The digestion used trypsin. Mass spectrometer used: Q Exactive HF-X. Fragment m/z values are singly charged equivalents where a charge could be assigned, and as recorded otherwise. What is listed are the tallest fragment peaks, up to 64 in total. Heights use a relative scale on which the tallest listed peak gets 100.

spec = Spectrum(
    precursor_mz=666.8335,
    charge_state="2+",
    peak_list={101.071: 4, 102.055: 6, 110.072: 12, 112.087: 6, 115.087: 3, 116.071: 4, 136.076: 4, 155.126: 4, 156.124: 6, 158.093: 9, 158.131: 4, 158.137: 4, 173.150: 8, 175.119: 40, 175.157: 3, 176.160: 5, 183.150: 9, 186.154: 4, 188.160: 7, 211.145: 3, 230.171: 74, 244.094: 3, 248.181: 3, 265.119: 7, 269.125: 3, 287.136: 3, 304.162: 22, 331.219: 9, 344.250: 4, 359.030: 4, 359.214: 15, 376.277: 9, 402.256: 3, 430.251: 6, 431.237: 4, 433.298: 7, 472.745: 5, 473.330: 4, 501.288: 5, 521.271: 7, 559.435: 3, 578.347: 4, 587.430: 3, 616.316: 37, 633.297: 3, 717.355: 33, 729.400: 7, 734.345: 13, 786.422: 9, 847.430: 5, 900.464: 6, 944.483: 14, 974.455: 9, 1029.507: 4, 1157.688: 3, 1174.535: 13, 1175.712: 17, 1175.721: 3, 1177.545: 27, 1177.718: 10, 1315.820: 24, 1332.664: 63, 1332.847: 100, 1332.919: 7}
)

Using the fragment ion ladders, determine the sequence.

At charge 2+, a precursor m/z of 666.8335 gives a neutral mass of 1331.652 Da.

Start at 19.018 (water plus a proton) and follow the y series from the C-terminus:
y1 175.119: +156.101 = R
y2 304.162: +129.043 = E
y? 717.355: +413.193 = a stretch that the mass alone does not identify
y? 974.455: +257.100 = a gap that could be A + W, or C(+57.02) + P, or E + Q
Last y ion to whole peptide (MH+): 358.20 = E with the terminal +229.16

b ladder, read from the N-terminal end, beginning with a proton (1.007):
b1 359.214: +358.207 = E with the terminal +229.16
b2 430.251: +71.037 = A
b3 501.288: +71.037 = A
b4 616.316: +115.028 = D
b5 729.400: +113.084 = L/I
b6 786.422: +57.022 = G
b7 900.464: +114.042 = N
b8 1029.507: +129.043 = E
Beyond the last b ion, up to the whole peptide (MH+, less water): 285.14 = a gap that could be E + R, or V + W

The assignment is (+229.16)-EAADLGNEER, and calculation gives its mass as 1331.652 Da. Note that the steps do not separate L from I.

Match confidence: 99%
Matched peaks:
  175.12 y(1)+
  304.16 y(2)+
  717.36 y(6)+
  974.46 y(9)+
  359.21 b(1)+
  430.25 b(2)+
  501.29 b(3)+
  616.32 b(4)+
  729.40 b(5)+
  786.42 b(6)+
  900.46 b(7)+
  1029.51 b(8)+
  158.09 y(1)-NH3+
  287.14 y(2)-NH3+
  331.22 a(1)+
  402.26 a(2)+
  1332.66 p+
  102.06 imm. E
  112.09 imm. R-NH3
  230.17 intact tag